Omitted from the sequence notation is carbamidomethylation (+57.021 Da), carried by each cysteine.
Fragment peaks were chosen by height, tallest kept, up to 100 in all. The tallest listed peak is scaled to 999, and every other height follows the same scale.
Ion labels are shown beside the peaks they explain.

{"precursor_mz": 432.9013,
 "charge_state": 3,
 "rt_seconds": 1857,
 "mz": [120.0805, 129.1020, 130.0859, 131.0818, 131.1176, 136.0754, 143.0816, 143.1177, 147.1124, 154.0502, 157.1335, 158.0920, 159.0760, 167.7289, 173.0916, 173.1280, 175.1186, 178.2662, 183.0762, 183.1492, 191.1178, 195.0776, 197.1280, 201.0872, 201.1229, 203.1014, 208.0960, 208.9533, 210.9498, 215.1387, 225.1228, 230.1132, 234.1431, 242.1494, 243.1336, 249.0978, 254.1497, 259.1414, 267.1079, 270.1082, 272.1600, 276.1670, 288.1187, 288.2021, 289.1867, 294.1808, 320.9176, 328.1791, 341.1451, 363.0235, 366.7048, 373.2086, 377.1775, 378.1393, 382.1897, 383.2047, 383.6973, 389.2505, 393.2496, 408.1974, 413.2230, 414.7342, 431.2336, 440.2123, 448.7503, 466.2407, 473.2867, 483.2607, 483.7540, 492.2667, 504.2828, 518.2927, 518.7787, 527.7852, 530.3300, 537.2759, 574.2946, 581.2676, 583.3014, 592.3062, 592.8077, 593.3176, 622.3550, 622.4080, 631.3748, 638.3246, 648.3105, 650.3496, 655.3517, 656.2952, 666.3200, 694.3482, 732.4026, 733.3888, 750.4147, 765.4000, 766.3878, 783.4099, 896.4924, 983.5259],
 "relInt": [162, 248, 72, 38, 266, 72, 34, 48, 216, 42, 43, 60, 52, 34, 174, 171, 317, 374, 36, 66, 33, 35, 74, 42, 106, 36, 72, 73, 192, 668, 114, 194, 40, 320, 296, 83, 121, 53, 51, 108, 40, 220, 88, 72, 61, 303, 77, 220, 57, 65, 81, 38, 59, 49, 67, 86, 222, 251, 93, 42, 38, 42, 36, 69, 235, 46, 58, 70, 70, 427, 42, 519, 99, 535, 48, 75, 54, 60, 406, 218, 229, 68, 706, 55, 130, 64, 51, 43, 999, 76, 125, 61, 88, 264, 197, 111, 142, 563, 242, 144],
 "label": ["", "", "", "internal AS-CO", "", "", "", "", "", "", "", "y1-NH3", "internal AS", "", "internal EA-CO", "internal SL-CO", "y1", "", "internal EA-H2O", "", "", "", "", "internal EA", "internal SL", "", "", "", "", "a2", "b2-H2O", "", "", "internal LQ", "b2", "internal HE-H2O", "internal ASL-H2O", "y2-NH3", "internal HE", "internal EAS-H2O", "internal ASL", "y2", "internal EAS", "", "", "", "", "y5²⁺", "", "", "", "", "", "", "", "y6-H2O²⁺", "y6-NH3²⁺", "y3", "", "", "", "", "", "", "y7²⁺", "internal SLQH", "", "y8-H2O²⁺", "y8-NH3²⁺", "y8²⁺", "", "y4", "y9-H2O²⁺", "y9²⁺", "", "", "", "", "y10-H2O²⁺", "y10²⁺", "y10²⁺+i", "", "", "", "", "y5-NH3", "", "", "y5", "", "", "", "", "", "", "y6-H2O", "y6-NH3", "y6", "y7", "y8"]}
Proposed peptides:
1) IEASLQHEITR 99%
PTMs: none | Formula: C55H93N17O19 | Calculated mass: 1295.6834 Da | Explained intensity: 61% | Bond coverage: 10 of 10 | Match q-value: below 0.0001 | Observed mass: 1295.682 Da | Residues the ladder does not order: none

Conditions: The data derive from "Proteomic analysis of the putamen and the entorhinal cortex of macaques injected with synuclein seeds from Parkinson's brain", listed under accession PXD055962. Sample conditions: organism: Papio (baboon). The peptides result from digestion with trypsin. Peptides were fragmented with HCD and the spectra were recorded on Orbitrap Fusion Lumos.